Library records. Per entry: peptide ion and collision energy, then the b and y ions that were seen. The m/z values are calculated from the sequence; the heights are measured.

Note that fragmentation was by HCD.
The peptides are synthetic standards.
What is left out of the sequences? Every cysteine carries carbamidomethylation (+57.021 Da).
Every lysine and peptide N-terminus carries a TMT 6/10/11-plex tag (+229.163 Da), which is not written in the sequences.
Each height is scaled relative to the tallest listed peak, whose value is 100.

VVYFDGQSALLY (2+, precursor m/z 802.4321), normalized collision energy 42
182.081|4 (y1)
295.165|4 (y2)
329.239|24 (b1)
428.307|51 (b2)
591.370|100 (b3)
738.439|46 (b4)
853.466|80 (b5)
910.487|36 (b6)
1038.546|14 (b7)
1125.578|11 (b8)
1196.615|4 (b9)

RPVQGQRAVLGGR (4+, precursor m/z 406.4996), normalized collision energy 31
175.119|40 (y1)
193.639|25 (b1 2+)
201.627|9 (y4 2+)
289.162|87 (y3)
351.216|56 (b7 3+)
355.729|14 (b4 2+)
374.895|9 (b8 3+)
384.240|18 (b5 2+)
386.271|9 (b1)
407.917|16 (b9 3+)
413.242|9 (y12 3+)
445.612|17 (b10 3+)
448.269|36 (b6 2+)
457.270|100 (y9 2+)
464.619|22 (b11 3+)
483.626|53 (b12 3+)
501.314|40 (y5)
521.299|91 (y10 2+)
570.833|13 (y11 2+)
572.352|37 (y6)
619.360|37 (y12 2+)

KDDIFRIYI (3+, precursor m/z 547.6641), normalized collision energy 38
132.102|7 (y1)
294.218|4 (b1 2+)
295.165|16 (y2)
351.731|54 (b2 2+)
409.245|100 (b3 2+)
465.787|38 (b4 2+)
539.321|24 (b5 2+)
711.419|12 (y5)
824.503|29 (y6)
939.530|23 (y7)
1054.557|5 (y8)

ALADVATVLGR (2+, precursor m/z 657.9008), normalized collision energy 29
175.119|17 (y1)
232.140|3 (y2)
301.207|34 (b1)
345.224|4 (y3)
414.291|26 (b2)
485.328|12 (b3)
600.355|92 (b4)
616.378|11 (y6)
699.424|13 (b5)
715.446|100 (y7)
770.461|13 (b6)
830.473|16 (y8)
871.509|17 (b7)
901.510|36 (y9)
970.577|18 (b8)
1014.594|35 (y10)
1083.661|9 (b9)
1140.683|13 (b10)

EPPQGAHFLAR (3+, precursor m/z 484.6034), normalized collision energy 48
175.119|30 (y1)
246.156|8 (y2)
322.187|4 (y5 2+)
359.213|100 (b1)
456.266|73 (b2)
506.309|28 (y4)
643.367|7 (y5)
681.377|4 (b4)
714.405|2 (y6)
738.398|5 (b5)
771.426|7 (y7)
809.435|3 (b6)
899.485|2 (y8)
996.537|2 (y9)

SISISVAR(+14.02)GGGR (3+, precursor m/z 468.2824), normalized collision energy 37
175.119|27 (y1)
232.140|2 (y2)
289.162|8 (y3)
294.172|5 (y6 2+)
317.202|21 (b1)
343.706|7 (y7 2+)
346.183|82 (y4)
387.222|5 (y8 2+)
430.286|37 (b2)
443.764|7 (y9 2+)
487.281|31 (y10 2+)
517.318|100 (b3)
529.332|5 (b8 2+)
543.823|31 (y11 2+)
586.353|6 (b10 2+)
587.337|39 (y6)
614.864|37 (b11 2+)
630.402|38 (b4)
686.406|17 (y7)
717.434|56 (b5)
773.438|3 (y8)
816.503|8 (b6)
887.540|7 (b7)
973.554|3 (y10)

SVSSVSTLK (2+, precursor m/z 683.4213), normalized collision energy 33
317.202|55 (b1)
376.276|100 (y1)
416.271|51 (b2)
489.360|26 (y2)
503.303|33 (b3)
525.324|4 (y8 2+)
677.440|84 (y4)
689.403|50 (b5)
776.508|16 (y5)
863.540|31 (y6)
877.483|23 (b7)
950.572|65 (y7)
990.567|20 (b8)
1049.640|23 (y8)

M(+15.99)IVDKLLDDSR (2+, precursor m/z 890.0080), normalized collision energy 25
175.119|4 (y1)
262.151|100 (y2)
377.178|39 (y3)
490.290|3 (b2)
492.205|3 (y4)
538.319|14 (y7 2+)
589.358|2 (b3)
701.923|3 (b8 2+)
704.385|32 (b4)
759.436|3 (b9 2+)
1075.631|41 (y7)
1190.658|3 (y8)
1287.811|2 (b7)
1289.726|3 (y9)
1402.810|27 (y10)
1517.865|50 (b9)

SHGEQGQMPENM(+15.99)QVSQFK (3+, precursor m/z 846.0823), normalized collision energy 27
376.276|29 (y1)
384.696|5 (b5 2+)
413.206|5 (b6 2+)
454.261|8 (b2)
477.236|68 (b7 2+)
523.344|34 (y2)
542.756|29 (b8 2+)
556.802|3 (y7 2+)
613.824|5 (y8 2+)
640.325|11 (b4)
651.403|18 (y3)
655.803|8 (b10 2+)
712.825|13 (b11 2+)
726.871|74 (y10 2+)
738.435|100 (y4)
768.384|8 (b5)
786.343|21 (b12 2+)
792.392|11 (y11 2+)
825.405|16 (b6)
837.503|29 (y5)
850.372|29 (b13 2+)
899.906|21 (b14 2+)
943.422|5 (b15 2+)
953.464|29 (b7)
965.562|16 (y6)
1007.451|3 (b16 2+)
1084.504|61 (b8)
1112.597|3 (y7)
1226.640|3 (y8)
1310.600|5 (b10)
1452.735|8 (y10)

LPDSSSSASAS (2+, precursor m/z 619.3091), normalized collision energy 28
106.050|6 (y1)
177.087|51 (y2)
264.119|29 (y3)
335.156|12 (y4)
343.254|53 (b1)
555.334|41 (b3)
642.366|41 (b4)
729.398|73 (b5)
816.430|94 (b6)
903.462|75 (b7)
974.499|100 (b8)
1061.531|65 (b9)